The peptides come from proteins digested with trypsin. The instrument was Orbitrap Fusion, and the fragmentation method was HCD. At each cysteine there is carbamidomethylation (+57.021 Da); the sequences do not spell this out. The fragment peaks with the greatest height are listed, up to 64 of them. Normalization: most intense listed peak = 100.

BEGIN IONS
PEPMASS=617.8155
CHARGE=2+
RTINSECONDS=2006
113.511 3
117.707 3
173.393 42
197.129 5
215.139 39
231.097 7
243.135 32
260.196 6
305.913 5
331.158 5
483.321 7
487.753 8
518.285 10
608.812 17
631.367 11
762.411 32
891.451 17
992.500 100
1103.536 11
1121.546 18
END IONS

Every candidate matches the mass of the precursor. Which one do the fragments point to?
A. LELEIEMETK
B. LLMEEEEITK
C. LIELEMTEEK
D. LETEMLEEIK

Option D: LETEMLEEIK. Matches (b and y ions) = 3 for A, 1 for B, 1 for C and 8 for D.

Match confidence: almost certain, 99%
Peak identities: a2+ (215.139), int(ET) (231.097), b2+ (243.135), y2+ (260.196), y8-H2O++ (487.753), y4+ (518.285), precursor-H2O++ (608.812), y5+ (631.367), y6+ (762.411), y7+ (891.451), y8+ (992.500), y9-H2O+ (1103.536), y9+ (1121.546)